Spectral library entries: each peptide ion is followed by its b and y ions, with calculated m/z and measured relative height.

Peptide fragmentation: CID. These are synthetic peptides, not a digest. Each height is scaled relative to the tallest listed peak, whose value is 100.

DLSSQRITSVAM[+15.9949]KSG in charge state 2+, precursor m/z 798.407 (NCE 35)
291.166 9 y3
438.202 4 y4
509.239 22 y5
533.290 4 y10^2
579.809 9 b11^2
608.307 9 y6
640.835 4 y12^2
653.327 4 b12^2
684.351 17 y13^2
687.342 17 b6
695.339 17 y7
717.375 4 b13^2
740.893 87 y14^2
760.891 70 b14^2
901.474 35 b8
988.506 13 b9
1087.574 100 b10
1158.611 48 b11
1305.647 35 b12

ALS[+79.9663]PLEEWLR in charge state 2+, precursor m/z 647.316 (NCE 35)
185.128 3 b2
288.203 10 y2
352.127 40 b3
423.229 2 y6^2
449.180 1 b4
471.756 22 y7^2
474.282 28 y3
555.255 29 y8^2
562.264 52 b5
603.325 62 y4
611.797 9 y9^2
691.306 10 b6
732.367 48 y5
820.349 4 b7
845.452 9 y6
942.504 100 y7
1109.503 26 y8
1119.512 5 b9

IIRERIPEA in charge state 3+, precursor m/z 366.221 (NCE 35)
293.171 1 y5^2
316.150 1 y3
334.714 2 b5^2
357.693 1 y6^2
391.256 5 b6^2
435.743 4 y7^2
439.782 3 b7^2
492.285 3 y8^2
504.303 100 b8^2

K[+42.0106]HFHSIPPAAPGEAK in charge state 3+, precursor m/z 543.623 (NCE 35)
218.150 2 y2
370.701 2 y8^2
396.711 8 b6^2
419.227 100 y9^2
445.238 6 b7^2
501.267 2 y5
529.283 1 b9^2
661.349 1 y13^2
706.359 2 b13^2
740.394 6 y8
741.878 2 b14^2
792.415 35 b6
837.446 7 y9

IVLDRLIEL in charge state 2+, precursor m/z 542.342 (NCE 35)
213.160 23 b2
261.145 18 y2
326.244 3 b3
355.732 2 b6^2
374.229 7 y3
412.274 5 b7^2
436.266 5 y7^2
441.271 2 b4
476.795 71 b8^2
487.313 2 y4
597.372 3 b5
643.414 2 y5
710.456 14 b6
758.441 10 y6
823.540 100 b7
871.525 83 y7
952.583 25 b8
970.593 2 y8

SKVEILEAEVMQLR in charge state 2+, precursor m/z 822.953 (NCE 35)
288.203 6 y2
315.203 9 b3
400.232 1 b7^2
416.262 16 y3
444.245 8 b4
547.302 46 y4
549.806 2 b10^2
557.329 29 b5
601.334 2 y10^2
615.326 2 b11^2
646.370 39 y5
670.413 39 b6
679.355 1 b12^2
715.390 2 y12^2
775.413 48 y6
779.437 7 y13^2
799.456 40 b7
846.450 75 y7
870.493 26 b8
975.493 100 y8
999.536 25 b9
1088.577 99 y9
1098.604 35 b10
1201.661 35 y10
1229.645 22 b11
1330.703 33 y11
1357.703 11 b12
1429.772 28 y12
1470.787 11 b13

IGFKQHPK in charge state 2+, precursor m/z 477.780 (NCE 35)
147.113 4 y1
171.113 3 b2
244.166 45 y2
318.181 3 b3
319.193 2 y5^2
356.200 3 b6^2
381.224 6 y3
392.727 25 y6^2
404.727 8 b7^2
421.238 29 y7^2
446.276 16 b4
509.283 10 y4
574.335 8 b5
637.378 9 y5
711.394 100 b6
784.446 4 y6
808.446 3 b7
841.468 3 y7

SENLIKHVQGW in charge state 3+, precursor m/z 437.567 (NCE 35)
205.097 9 y1
217.082 13 b2
262.119 6 y2
313.656 1 y5^2
331.125 2 b3
390.177 2 y3
490.787 6 y8^2
525.291 8 b9^2
547.809 100 y9^2
553.801 17 b10^2
557.293 1 b5
612.330 7 y10^2
754.399 1 y6

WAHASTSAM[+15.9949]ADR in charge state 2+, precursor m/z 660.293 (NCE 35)
361.183 2 y3
395.183 12 b3
466.220 7 b4
508.218 4 y4
531.735 100 y10^2
553.252 5 b5
567.254 5 y11^2
573.238 2 b11^2
579.255 3 y5
666.288 1 y6
767.335 7 y7
812.369 2 b8
854.367 26 y8
925.404 20 y9
959.404 1 b9
1062.463 3 y10
1145.468 4 b11